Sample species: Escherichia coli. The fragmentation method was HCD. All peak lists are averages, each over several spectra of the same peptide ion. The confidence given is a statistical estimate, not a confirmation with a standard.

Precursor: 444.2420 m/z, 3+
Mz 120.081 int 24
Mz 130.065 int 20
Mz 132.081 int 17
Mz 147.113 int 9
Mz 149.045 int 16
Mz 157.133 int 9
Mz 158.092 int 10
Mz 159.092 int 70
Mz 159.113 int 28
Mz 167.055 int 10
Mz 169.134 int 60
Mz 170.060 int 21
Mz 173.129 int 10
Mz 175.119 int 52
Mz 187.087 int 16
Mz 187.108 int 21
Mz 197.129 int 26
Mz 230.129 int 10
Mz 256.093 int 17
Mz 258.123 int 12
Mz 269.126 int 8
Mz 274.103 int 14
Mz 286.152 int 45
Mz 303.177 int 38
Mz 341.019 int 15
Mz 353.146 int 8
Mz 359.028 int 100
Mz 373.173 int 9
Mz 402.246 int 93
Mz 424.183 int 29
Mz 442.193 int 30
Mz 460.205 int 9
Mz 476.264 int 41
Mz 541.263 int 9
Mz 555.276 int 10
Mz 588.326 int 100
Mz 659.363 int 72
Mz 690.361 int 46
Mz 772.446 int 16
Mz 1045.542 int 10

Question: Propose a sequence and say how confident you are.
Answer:
* VSVDSALAWVQR - 0.99

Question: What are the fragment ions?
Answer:
175.119  y1
303.177  y2
402.246  y3
588.326  y4
659.363  y5
772.446  y6
1045.542  y9
187.108  b2
158.092  y1-NH3
286.152  y2-NH3
541.263  b6-H2O
159.113  a2
230.129  AW-CO internal
256.093  DSA-H2O internal
258.123  AW internal
274.103  DSA internal
373.173  VDSA internal
159.092  imm(W)

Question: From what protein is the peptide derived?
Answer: Endonuclease V (nfi, P68739), residues 180 to 191.

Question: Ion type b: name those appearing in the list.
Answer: b2.

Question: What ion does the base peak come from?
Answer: m/z 588.326 is identified as y4, representing the last 4 residues (WVQR), charge 1+.